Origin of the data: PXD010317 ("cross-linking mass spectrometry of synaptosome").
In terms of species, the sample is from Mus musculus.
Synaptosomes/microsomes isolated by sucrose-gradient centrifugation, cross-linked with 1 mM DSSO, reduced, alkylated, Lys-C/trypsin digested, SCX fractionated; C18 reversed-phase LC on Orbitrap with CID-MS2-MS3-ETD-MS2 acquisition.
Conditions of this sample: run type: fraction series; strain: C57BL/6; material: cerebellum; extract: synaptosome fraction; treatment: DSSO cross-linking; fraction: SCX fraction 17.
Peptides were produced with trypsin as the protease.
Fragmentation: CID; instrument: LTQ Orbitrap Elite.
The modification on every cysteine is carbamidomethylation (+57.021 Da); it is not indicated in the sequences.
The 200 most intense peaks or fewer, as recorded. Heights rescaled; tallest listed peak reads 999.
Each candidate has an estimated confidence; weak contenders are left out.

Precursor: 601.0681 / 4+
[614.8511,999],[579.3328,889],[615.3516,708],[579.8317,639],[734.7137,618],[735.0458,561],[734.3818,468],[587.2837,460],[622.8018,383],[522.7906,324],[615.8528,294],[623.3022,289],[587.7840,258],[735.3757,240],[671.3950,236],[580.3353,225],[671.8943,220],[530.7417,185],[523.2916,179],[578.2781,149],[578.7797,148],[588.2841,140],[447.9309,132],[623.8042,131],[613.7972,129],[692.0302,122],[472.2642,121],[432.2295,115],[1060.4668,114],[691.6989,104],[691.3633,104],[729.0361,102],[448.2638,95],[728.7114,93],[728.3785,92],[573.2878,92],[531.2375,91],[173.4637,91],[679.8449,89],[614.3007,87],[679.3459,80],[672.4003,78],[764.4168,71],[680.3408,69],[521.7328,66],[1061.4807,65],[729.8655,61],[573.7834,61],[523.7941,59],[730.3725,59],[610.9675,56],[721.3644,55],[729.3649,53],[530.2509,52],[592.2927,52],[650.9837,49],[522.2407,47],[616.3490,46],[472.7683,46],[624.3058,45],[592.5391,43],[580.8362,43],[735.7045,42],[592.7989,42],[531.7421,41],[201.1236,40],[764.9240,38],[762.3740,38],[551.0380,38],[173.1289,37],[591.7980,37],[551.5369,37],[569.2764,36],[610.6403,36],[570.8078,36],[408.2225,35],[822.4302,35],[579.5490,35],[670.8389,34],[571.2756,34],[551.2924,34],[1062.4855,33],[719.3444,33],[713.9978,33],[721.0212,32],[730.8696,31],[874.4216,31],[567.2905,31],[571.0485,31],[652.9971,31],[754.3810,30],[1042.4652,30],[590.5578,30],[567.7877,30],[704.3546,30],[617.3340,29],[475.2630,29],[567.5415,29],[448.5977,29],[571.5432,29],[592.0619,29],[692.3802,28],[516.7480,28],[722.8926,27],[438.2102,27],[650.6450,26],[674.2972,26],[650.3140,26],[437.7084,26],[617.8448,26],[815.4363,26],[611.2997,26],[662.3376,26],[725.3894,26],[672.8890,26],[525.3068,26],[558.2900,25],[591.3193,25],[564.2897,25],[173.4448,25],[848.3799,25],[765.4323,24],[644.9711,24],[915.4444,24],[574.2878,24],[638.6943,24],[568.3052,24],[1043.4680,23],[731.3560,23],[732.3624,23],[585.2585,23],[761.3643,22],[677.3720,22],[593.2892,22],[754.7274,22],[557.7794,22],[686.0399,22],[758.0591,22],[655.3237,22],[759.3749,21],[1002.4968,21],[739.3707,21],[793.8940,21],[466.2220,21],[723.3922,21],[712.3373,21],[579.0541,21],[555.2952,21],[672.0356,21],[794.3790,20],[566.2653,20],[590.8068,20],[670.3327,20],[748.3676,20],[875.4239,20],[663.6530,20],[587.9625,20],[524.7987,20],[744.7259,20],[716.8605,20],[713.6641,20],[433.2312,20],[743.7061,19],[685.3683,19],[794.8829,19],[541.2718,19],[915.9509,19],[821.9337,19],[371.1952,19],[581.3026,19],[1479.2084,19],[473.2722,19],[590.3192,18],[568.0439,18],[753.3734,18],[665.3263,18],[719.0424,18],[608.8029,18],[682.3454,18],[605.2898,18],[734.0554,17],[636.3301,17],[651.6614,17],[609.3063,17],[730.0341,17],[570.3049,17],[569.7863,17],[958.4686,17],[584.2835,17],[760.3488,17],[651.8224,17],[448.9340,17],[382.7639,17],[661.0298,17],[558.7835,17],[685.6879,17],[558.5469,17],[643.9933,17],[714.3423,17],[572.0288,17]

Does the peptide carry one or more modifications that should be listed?
No.

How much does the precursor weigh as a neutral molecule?
2400.243 Da, i.e. (m/z − 1.00728) × 4.

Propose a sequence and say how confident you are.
{"SLECRLDGELAITKPNVSSPSK": "99%"}

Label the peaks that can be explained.
614.8511 = y12 2+, 579.3328 = y11 2+, 615.3516 = y12 2+ 13C, 579.8317 = y11 2+ 13C, 734.7137 = y20 3+ 13C, 735.0458 = y20 3+ 13C2, 734.3818 = y20 3+, 587.2837 = b10 2+, 622.8018 = b11 2+, 522.7906 = y10 2+, 615.8528 = y12 2+ 13C2, 623.3022 = b11 2+ 13C, 587.7840 = b10 2+ 13C, 735.3757 = y20 3+ 13C3, 671.3950 = y13 2+, 580.3353 = y11 2+ 13C2, 671.8943 = y13 2+ 13C, 530.7417 = b9 2+, 523.2916 = y10 2+ 13C, 578.2781 = b10-H2O 2+, 578.7797 = b10-H2O 2+ 13C, 588.2841 = b10 2+ 13C2, 447.9309 = y13 3+, 623.8042 = b11 2+ 13C2, 613.7972 = b11-H2O 2+, 692.0302 = y19 3+ 13C2, 472.2642 = y9 2+, 1060.4668 = b9, 691.6989 = y19 3+ 13C, 691.3633 = y19 3+, 448.2638 = y13 3+ 13C, 679.8449 = b12 2+ 13C, 614.3007 = b11-H2O 2+ 13C, 679.3459 = b12 2+, 672.4003 = y13 2+ 13C2, 764.4168 = y15 2+, 680.3408 = b12 2+ 13C2, 521.7328 = b9-H2O 2+, 729.8655 = b13 2+, 523.7941 = y10 2+ 13C2, 730.3725 = b13 2+ 13C, 721.3644 = b13-NH3 2+, 616.3490 = y12 2+ 13C3, 472.7683 = y9 2+ 13C, 624.3058 = b11 2+ 13C3, 580.8362 = y11 2+ 13C3, 201.1236 = b2, 764.9240 = y15 2+ 13C, 551.0380 = y20 4+, 173.1289 = a2, 408.2225 = y8 2+, 822.4302 = y16 2+ 13C, 670.8389 = b12-NH3 2+, 551.2924 = y20 4+ 13C, 730.8696 = b13 2+ 13C2, 874.4216 = b7, 1042.4652 = b9-H2O, 448.5977 = y13 3+ 13C2, 438.2102 = b7 2+ 13C, 437.7084 = b7 2+, 815.4363 = y8, 765.4323 = y15 2+ 13C2, 1043.4680 = b9-H2O 13C, 759.3749 = b6, 466.2220 = b8 2+, 670.3327 = b12-H2O 2+, 875.4239 = b7 13C, 821.9337 = y16 2+, 371.1952 = b6-H2O 2+, 473.2722 = y9 2+ 13C2, 448.9340 = y13 3+ 13C3